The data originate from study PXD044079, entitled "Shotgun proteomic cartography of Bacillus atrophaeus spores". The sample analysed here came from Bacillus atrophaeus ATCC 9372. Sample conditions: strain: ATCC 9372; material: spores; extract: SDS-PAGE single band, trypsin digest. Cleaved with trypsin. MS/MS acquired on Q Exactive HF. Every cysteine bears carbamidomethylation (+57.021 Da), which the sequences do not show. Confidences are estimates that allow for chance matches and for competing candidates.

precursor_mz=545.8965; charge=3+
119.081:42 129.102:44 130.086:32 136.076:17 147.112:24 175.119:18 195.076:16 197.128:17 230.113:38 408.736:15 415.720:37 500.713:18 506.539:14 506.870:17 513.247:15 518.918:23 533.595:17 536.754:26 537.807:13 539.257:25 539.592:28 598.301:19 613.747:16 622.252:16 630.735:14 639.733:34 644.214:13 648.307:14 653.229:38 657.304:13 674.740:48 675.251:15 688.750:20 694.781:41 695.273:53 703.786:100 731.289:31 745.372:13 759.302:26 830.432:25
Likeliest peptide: TQYNESGNMQNALK plus a calcium ion in place of two protons (+37.947 Da), site not determined
Conf.: 40%
Other candidates: none of these (60%)
Measured neutral mass: 1634.668 Da
Assignments:
- y12++, 703.79
- y12-NH3++, 695.27
- y1-H2O, 129.10
- y12-H2O++, 694.78
- b2, 230.11
- y1-NH3, 130.09
- y13-NH3++, 759.30
- y1, 147.11
- Y immonium, 136.08
- y11++, 622.25
- y11-NH3++, 613.75